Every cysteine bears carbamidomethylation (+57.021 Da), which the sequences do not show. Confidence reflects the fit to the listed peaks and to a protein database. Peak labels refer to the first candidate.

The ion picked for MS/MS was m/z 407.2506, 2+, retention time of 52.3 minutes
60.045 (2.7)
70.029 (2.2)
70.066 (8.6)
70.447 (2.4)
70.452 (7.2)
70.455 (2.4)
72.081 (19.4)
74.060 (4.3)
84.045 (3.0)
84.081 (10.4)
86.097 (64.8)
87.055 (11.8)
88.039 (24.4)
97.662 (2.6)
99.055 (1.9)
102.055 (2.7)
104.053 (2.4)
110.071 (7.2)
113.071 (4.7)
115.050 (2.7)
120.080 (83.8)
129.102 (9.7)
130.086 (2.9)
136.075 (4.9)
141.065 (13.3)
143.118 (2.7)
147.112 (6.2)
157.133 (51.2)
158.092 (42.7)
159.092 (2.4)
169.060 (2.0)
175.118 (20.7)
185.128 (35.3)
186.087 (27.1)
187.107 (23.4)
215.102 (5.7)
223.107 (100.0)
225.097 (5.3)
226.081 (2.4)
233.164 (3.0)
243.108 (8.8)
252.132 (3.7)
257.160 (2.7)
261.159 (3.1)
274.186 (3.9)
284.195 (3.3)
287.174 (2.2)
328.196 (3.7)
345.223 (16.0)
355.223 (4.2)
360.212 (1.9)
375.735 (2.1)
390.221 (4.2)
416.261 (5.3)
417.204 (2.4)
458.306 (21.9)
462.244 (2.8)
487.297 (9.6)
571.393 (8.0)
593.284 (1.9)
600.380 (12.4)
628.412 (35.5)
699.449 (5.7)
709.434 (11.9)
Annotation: [(175.118, "y1"), (274.186, "y2"), (345.223, "y3"), (458.306, "y4"), (571.393, "y5"), (628.412, "y6"), (699.449, "y7"), (186.087, "b2"), (243.108, "b3"), (257.160, "y2-NH3"), (328.196, "y3-NH3"), (169.060, "b2-NH3"), (225.097, "b3-H2O"), (226.081, "b3-NH3"), (87.055, "a1"), (158.092, "a2"), (284.195, "int. GLL"), (72.081, "imm. V"), (86.097, "imm. L/I")]
Interpretation: NAGLLAVR, very high
Modifications: none; Molecular formula: C35H64N12O10; Calculated monoisotopic mass: 812.4868 Da; Explained intensity: 38%; Backbone bonds with an ion: 7 of 7; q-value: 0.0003; Measured neutral mass: 812.487 Da; Residues the ladder does not order: none

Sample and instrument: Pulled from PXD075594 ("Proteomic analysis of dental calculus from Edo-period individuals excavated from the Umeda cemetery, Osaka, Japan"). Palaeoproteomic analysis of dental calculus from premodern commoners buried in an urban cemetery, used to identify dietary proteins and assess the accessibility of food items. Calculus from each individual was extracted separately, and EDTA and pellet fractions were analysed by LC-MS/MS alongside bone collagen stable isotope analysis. Experimental condition: organism: Homo sapiens; material: dental calculus (archaeological). The peptides come from proteins digested with trypsin. Instrument used: Q Exactive Plus. Fragmentation used: HCD.